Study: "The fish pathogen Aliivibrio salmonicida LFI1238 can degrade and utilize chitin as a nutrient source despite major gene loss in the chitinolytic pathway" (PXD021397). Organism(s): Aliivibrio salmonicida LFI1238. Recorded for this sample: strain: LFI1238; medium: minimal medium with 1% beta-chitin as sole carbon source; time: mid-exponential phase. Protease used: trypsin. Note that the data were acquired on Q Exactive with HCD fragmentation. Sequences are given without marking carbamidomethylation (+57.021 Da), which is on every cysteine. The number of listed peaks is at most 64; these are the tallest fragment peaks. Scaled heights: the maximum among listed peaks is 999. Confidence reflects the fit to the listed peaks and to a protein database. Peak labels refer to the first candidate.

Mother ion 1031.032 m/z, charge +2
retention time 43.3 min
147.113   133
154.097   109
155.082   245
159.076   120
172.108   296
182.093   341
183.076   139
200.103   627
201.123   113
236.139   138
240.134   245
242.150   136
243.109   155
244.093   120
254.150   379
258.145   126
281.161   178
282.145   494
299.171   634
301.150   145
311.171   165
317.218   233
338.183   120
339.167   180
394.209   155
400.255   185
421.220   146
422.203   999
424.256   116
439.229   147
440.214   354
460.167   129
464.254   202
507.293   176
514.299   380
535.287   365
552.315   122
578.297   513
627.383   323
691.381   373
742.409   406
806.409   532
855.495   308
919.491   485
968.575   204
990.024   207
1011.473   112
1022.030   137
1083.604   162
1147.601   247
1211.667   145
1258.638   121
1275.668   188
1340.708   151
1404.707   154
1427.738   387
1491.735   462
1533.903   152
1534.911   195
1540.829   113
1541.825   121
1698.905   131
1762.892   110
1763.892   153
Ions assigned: y1+ = 147.113 | y3+ = 317.218 | y4+ = 464.254 | y5+ = 578.297 | y6+ = 691.381 | y7+ = 806.409 | y8+ = 919.491 | y10+ = 1147.601 | y11+ = 1275.668 | y12+ = 1404.707 | y13+ = 1491.735 | y16+ = 1762.892 | b2+ = 200.103 | b3+ = 299.171 | y4-CH4SO+ = 400.255 | y5-CH4SO+ = 514.299 | y6-CH4SO+ = 627.383 | y7-CH4SO+ = 742.409 | y8-CH4SO+ = 855.495 | y9-CH4SO+ = 968.575 | y10-CH4SO+ = 1083.604 | y11-CH4SO+ = 1211.667 | y11-NH3+ = 1258.638 | y12-CH4SO+ = 1340.708 | y13-CH4SO+ = 1427.738 | y14-CH4SO+ = 1540.829 | b2-H2O+ = 182.093 | b2-NH3+ = 183.076 | b3-H2O+ = 281.161 | b3-NH3+ = 282.145 | b4-H2O+ = 338.183 | b4-NH3+ = 339.167 | b5-H2O+ = 439.229 | b5-NH3+ = 440.214 | b6-H2O+ = 552.315 | b10-H2O+ = 1011.473 | a2+ = 172.108 | precursor-H2O++ = 1022.030 | int(GT) = 159.076 | int(LS) = 201.123 | int(VGT-H2O) = 240.134 | int(QD) = 244.093 | int(VGT) = 258.145 | int(SEQD) = 460.167 | y14-CH4SO+ 13C = 1541.825 | y16+ 13C = 1763.892
Best candidate: QAVGTLSEQDIIDINM[Oxidation]GLK
ID confidence: near certain
Modifications: oxidation on M16; Molecular formula: C87H149N23O32S; Theoretical neutral mass: 2060.0460 Da; Matched intensity: 74%; Cleavages seen: 13 of 18; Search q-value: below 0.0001; Species: Aliivibrio salmonicida; Precursor neutral mass: 2060.049 Da; Order not shown by the fragments: Q1-A2, G4-L6, D10-I11, G17-L18